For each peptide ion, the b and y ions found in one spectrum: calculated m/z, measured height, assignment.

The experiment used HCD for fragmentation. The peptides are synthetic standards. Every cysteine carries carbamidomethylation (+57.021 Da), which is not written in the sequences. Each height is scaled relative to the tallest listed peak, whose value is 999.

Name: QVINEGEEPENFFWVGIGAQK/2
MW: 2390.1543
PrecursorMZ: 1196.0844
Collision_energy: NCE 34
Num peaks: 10
147.113 186 y1
228.134 696 b2
275.171 128 y2
346.208 88 y3
403.230 640 y4
516.314 128 y5
573.336 999 y6
672.404 345 y7
858.483 219 y8
1005.552 85 y9

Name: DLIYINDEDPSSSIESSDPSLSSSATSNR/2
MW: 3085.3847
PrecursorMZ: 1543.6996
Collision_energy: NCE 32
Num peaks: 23
175.119 289 y1
229.118 375 b2
289.162 93 y2
342.202 999 b3
376.194 122 y3
477.242 236 y4
505.266 734 b4
548.279 166 y5
618.350 307 b5
635.311 190 y6
722.343 528 y7
809.375 819 y8
847.420 82 b7
922.459 157 y9
1009.491 67 y10
1091.489 73 b9
1106.544 908 y11
1221.571 126 y12
1395.635 226 y14
1524.677 115 y15
1724.793 34 y17
1898.857 76 y19
1995.910 151 y20

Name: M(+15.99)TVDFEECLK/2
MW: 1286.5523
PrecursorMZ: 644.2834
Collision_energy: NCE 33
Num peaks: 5
147.113 475 y1
249.090 999 b2
260.197 258 y2
348.159 359 b3
463.186 106 b4

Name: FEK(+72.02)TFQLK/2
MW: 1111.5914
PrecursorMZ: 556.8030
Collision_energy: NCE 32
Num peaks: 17
147.113 418 y1
260.197 425 y2
268.166 36 y4++
277.118 414 b2
388.255 148 y3
418.747 214 y6++
427.208 27 b6++
477.234 293 b3
483.269 53 y7++
535.324 438 y4
578.282 103 b4
636.372 999 y5
725.350 25 b5
836.488 895 y6
853.409 12 b6
965.530 353 y7
966.493 18 b7

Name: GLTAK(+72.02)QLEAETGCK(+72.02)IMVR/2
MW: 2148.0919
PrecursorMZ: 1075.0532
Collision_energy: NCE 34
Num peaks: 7
171.113 229 b2
175.119 999 y1
272.160 551 b3
343.198 164 b4
405.228 428 y3
518.312 282 y4
718.428 169 y5

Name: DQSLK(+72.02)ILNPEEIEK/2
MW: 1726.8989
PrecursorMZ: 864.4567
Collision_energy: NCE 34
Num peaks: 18
147.113 125 y1
244.093 560 b2
276.155 127 y2
331.125 391 b3
389.239 108 y3
444.209 144 b4
518.282 172 y4
644.325 173 b5
647.325 35 y5
744.377 999 y6
757.409 50 b6
858.420 528 y7
870.493 36 b7
971.504 723 y8
1084.589 746 y9
1284.705 457 y10
1397.789 89 y11
1484.821 127 y12

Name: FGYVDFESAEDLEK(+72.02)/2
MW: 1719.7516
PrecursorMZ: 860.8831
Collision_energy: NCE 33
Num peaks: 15
205.097 390 b2
219.134 28 y1
368.160 820 b3
467.229 51 b4
576.288 254 y4
582.256 48 b5
705.330 148 y5
776.367 147 y6
863.399 360 y7
992.442 219 y8
1139.510 218 y9
1254.537 999 y10
1353.606 361 y11
1516.669 49 y12
1573.690 64 y13

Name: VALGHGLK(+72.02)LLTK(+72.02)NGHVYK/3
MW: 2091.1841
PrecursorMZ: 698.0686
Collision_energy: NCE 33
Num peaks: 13
147.113 693 y1
171.113 451 b2
310.176 418 y2
341.218 104 b4
409.245 253 y3
424.753 409 b8++
478.277 251 b5
535.299 166 b6
603.325 431 y5
648.383 414 b7
848.499 999 b8
961.583 935 b9
1074.667 231 b10

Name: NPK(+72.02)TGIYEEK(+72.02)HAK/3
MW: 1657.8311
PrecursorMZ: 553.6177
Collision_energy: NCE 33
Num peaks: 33
147.113 181 y1
178.108 15 y3++
212.103 61 b2
218.150 251 y2
278.166 83 y4++
285.648 20 b5++
342.190 6 b6++
342.687 72 y5++
355.209 448 y3
407.209 75 y6++
412.219 209 b3
488.243 10 b8++
488.740 577 y7++
513.267 104 b4
545.282 137 y8++
555.325 467 y4
570.288 225 b5
573.793 274 y9++
624.317 473 y10++
683.372 276 b6
684.367 857 y5
721.352 9 b11++
724.375 103 y11++
772.901 147 y12++
813.410 999 y6
846.436 48 b7
975.478 14 b8
976.473 939 y7
1089.557 48 y8
1104.521 15 b9
1146.579 154 y9
1247.627 136 y10
1447.743 12 y11

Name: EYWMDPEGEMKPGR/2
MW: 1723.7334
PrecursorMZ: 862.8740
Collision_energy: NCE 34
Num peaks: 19
175.119 95 y1
232.140 11 y2
293.113 141 b2
329.193 255 y3
457.288 39 y4
479.193 94 b3
500.748 185 y9++
558.261 44 y10++
588.329 72 y5
623.781 15 y11++
716.821 33 y12++
725.260 13 b5
774.393 172 y7
798.353 18 y13++
903.435 47 y8
1000.488 999 y9
1115.515 234 y10
1246.555 198 y11
1432.635 60 y12

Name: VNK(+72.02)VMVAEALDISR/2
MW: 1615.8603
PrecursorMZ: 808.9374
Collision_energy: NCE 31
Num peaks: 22
175.119 322 y1
214.119 86 b2
262.151 99 y2
375.235 184 y3
414.235 977 b3
490.262 86 y4
513.303 152 b4
603.346 40 y5
644.344 49 b5
674.383 165 y6
678.366 4 b12++
702.382 18 y12++
743.412 27 b6
759.403 5 y13++
803.426 163 y7
814.449 5 b7
874.463 538 y8
943.492 6 b8
973.531 350 y9
1104.572 999 y10
1127.613 3 b10
1403.756 64 y12

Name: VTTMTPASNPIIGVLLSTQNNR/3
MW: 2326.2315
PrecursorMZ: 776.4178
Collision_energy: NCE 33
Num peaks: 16
175.119 558 y1
201.123 307 b2
302.171 127 b3
403.205 213 y3
531.263 156 y4
534.259 129 b5
632.311 315 y5
719.343 999 y6
832.427 656 y7
903.424 156 b9
945.511 472 y8
1044.580 117 y9
1101.601 627 y10
1214.685 442 y11
1283.666 112 b13
1424.822 108 y13

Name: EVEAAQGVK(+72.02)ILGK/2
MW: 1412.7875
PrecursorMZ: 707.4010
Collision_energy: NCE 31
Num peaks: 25
147.113 483 y1
204.134 659 y2
229.118 543 b2
317.218 612 y3
358.161 403 b3
429.198 92 b4
430.302 247 y4
457.787 42 y8++
493.306 16 y9++
500.235 60 b5
593.346 17 y11++
628.294 28 b6
630.419 413 y5
634.348 34 b12++
685.315 112 b7
729.487 109 y6
784.384 38 b8
786.508 999 y7
914.567 361 y8
984.500 72 b9
985.604 379 y9
1056.641 428 y10
1185.684 246 y11
1210.668 12 b11
1284.752 56 y12